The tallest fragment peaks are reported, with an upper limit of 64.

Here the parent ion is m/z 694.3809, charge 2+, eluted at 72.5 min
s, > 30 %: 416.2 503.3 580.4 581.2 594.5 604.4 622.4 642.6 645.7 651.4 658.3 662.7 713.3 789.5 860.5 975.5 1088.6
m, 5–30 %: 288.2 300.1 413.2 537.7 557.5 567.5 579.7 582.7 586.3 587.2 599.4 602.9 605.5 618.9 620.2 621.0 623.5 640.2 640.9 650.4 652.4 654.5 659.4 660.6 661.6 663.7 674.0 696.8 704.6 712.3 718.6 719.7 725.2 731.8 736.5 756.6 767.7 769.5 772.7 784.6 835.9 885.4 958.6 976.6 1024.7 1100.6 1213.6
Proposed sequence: SIVLDANATSQLR
Match confidence: confident
Elemental formula: C58H102N18O21 | Calculated monoisotopic mass: 1386.7467 Da | Error: +0.4 ppm | Share of listed intensity explained: 39%
Peak assignments: 288.2 (y2); 416.2 (y3); 503.3 (y4); 604.4 (y5); 789.5 (y7); 860.5 (y8); 975.5 (y9); 1088.6 (y10); 594.5 (y11++); 300.1 (b3); 413.2 (b4); 599.4 (b6); 713.3 (b7); 784.6 (b8); 885.4 (b9); 1100.6 (b11); 1213.6 (b12); 605.5 (y5 M+1); 976.6 (y9 M+1)

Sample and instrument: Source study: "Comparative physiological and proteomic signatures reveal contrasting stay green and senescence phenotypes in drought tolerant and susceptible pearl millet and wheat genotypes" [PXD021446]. Species in the dataset: Triticum aestivum and [Pennisetum] glaucum subsp. monodii. Conditions of this sample: extract: total protein, SDS-PAGE pre-fractionated, in-gel tryptic digest. Protease for the digest: trypsin. Mass spectrometer: LTQ Orbitrap Elite. Fragmentation method: CID. Fragment m/z values are accurate only to about 0.5.